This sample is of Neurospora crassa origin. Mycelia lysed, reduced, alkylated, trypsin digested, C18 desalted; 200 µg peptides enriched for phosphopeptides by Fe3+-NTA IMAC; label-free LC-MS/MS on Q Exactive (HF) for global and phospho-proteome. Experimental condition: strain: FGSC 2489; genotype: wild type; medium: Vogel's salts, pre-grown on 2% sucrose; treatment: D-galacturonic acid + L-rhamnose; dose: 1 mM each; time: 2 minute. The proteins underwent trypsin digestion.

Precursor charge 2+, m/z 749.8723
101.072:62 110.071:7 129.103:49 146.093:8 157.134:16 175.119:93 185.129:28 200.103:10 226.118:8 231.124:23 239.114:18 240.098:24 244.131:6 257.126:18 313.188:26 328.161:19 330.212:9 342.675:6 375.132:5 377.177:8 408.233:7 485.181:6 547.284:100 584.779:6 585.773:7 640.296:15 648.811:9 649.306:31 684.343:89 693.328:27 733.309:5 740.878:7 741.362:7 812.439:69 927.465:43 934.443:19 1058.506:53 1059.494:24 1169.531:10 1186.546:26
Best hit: LAQQMDKHGLSDR
Confidence in the match: 99%
Modifications: none | Elemental formula: C61H103N21O21S | Cleavages seen: 10 of 12 | Source protein: ATP-binding cassette sub-family F member 2 (NCU08920, Q1K670) | Location: 54-66 | Taxon: Neurospora crassa | Observed mass: 1497.730 Da | Order not shown by the fragments: G9-L10, S11-D12
Identified fragments:
m/z 101.072: imm. Q
m/z 110.071: imm. H
m/z 157.134: a2
m/z 175.119: y1
m/z 185.129: b2
m/z 200.103: int AQ
m/z 244.131: int DK
m/z 257.126: int QQ
m/z 313.188: b3
m/z 328.161: int AQQ
m/z 342.675: y6 2+
m/z 375.132: int QMD
m/z 377.177: y3
m/z 547.284: y5
m/z 584.779: y10-H2O 2+
m/z 648.811: y11-H2O 2+
m/z 649.306: y11-NH3 2+
m/z 684.343: y6
m/z 693.328: y12 2+
m/z 741.362: precursor-NH3 2+
m/z 812.439: y7
m/z 927.465: y8
m/z 1058.506: y9
m/z 1169.531: y10-NH3